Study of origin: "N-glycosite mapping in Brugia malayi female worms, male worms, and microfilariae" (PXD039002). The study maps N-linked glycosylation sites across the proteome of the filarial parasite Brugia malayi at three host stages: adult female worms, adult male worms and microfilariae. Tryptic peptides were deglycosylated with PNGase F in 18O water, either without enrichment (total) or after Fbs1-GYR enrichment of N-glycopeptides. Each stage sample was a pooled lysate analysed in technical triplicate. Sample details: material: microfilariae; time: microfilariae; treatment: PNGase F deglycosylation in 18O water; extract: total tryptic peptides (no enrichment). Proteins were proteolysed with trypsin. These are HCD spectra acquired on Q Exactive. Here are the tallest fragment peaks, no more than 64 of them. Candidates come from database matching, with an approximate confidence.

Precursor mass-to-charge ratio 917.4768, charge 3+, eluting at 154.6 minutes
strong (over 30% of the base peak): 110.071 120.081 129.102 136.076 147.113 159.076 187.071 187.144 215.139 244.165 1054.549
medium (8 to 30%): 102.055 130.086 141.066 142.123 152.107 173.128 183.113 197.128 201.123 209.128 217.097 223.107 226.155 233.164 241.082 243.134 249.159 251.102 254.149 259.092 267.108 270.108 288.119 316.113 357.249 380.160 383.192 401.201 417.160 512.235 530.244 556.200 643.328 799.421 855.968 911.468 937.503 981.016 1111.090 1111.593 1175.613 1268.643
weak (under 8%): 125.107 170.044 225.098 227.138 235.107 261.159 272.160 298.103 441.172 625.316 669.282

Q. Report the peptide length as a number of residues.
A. 25 residues.

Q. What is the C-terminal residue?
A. Lysine, written K.

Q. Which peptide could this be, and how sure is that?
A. LTGEELFSYISALDSSHEITVTIPK [99%]

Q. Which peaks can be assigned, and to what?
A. 102.055 = immonium E | 110.071 = immonium H | 120.081 = immonium F | 129.102 = y1-H2O | 130.086 = y1-NH3 | 136.076 = immonium Y | 141.066 = internal-TG-H2O | 147.113 = y1 | 159.076 = internal-TG | 173.128 = internal-IS-CO | 183.113 = internal-IS-H2O | 187.071 = internal-GE | 187.144 = a2 | 197.128 = b2-H2O | 201.123 = internal-IS | 215.139 = b2 | 217.097 = internal-FS-H2O | 223.107 = internal-SY-CO | 225.098 = internal-SH | 226.155 = y2-H2O | 227.138 = y2-NH3 | 233.164 = internal-LF-CO | 235.107 = internal-FS | 241.082 = internal-EE-H2O | 243.134 = internal-EL | 244.165 = y2 | 251.102 = internal-SY | 254.149 = b3-H2O | 259.092 = internal-EE | 261.159 = internal-LF | 267.108 = internal-HE | 270.108 = internal-TGE-H2O | 272.160 = b3 | 288.119 = internal-TGE | 298.103 = internal-GEE-H2O | 316.113 = internal-GEE | 357.249 = y3 | 383.192 = b4-H2O | 401.201 = b4 | 417.160 = internal-TGEE | 441.172 = internal-SSHE | 512.235 = b5-H2O | 530.244 = b5 | 625.316 = b6-H2O | 643.328 = b6 | 799.421 = y15^2+ | 855.968 = y16^2+ | 911.468 = precursor-H2O^3+ | 937.503 = y17^2+ | 981.016 = y18^2+ | 1054.549 = y19^2+ | 1111.090 = y20^2+ | 1111.593 = y20^2+ iso1 | 1175.613 = y21^2+ | 1268.643 = y23^2+

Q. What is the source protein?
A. BMA-SRP-2 (bma-srp-2, O18656), residues 277 to 301.